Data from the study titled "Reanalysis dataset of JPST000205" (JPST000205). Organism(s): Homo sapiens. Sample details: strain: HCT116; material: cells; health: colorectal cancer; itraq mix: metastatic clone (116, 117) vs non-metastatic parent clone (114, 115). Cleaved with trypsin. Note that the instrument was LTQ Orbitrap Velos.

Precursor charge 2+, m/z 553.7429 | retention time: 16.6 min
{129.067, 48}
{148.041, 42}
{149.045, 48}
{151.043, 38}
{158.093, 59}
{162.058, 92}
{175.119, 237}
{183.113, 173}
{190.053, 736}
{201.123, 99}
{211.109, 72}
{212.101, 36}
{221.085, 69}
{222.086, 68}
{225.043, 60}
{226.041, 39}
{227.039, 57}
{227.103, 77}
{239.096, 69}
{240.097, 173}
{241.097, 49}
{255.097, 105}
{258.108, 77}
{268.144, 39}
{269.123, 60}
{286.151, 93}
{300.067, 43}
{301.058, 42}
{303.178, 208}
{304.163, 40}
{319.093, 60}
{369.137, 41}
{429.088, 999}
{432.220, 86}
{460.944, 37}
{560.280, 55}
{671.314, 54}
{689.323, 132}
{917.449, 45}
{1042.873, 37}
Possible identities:
1. (ac)-M(ox)EVEQEQR [0.99]
Mods: acetylation on the N-terminus and oxidation on M1
Formula: C43H71N13O19S
Precursor mass error: +0.2 ppm
Explained intensity: 47%
Cleavages seen: 7 of 7
Protein: Pericentrin (PCNT, O95613)
Residues: 1-8
Organism: Homo sapiens
Peaks accounted for: 158.093 y1-NH3, 162.058 a1, 175.119 y1, 190.053 b1, 240.097 internal-EQ-H2O, 255.097 b2-CH4SO, 258.108 internal-EQ, 286.151 y2-NH3, 303.178 y2, 319.093 b2, 432.220 y3, 560.280 y4, 671.314 y5-H2O, 689.323 y5